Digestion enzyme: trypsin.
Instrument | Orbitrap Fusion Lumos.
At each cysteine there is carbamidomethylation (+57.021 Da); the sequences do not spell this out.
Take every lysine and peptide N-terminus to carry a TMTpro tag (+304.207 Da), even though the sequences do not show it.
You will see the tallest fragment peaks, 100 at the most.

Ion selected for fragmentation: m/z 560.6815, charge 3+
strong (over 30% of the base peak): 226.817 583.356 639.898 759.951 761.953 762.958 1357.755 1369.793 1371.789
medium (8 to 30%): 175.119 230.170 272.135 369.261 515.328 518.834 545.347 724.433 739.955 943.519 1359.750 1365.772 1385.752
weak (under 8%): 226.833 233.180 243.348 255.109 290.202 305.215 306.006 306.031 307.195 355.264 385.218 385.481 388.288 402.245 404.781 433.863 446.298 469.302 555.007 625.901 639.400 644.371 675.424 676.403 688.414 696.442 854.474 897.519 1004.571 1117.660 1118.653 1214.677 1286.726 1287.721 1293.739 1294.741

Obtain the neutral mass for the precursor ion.
1679.023 Da, calculated as (m/z − 1.00728) × 3.

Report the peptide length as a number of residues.
Peptide length = 9 residues.

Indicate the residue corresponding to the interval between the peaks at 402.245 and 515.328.
They sit 113.083 apart, and that matches leucine or isoleucine (L/I) (residue mass 113.084).

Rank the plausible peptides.
KAT(+27.99)VELLNR
Posterior probability: 90%
Lower-ranked matches: none close

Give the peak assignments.
  175.119 y1
  272.135 y2-NH3
  305.215 intact tag
  369.261 b1^2
  385.218 y3-NH3
  402.245 y3
  404.781 b2^2
  469.302 b3^2
  515.328 y4
  518.834 b4^2
  555.007 p-NH3^3
  583.356 b5^2
  639.898 b6^2
  644.371 y5
  696.442 b7^2
  854.474 y7-H2O
  943.519 y8

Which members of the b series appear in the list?
b1, b2, b3, b4, b5, b6 and b7.

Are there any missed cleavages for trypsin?
The peptide has 1, after K1.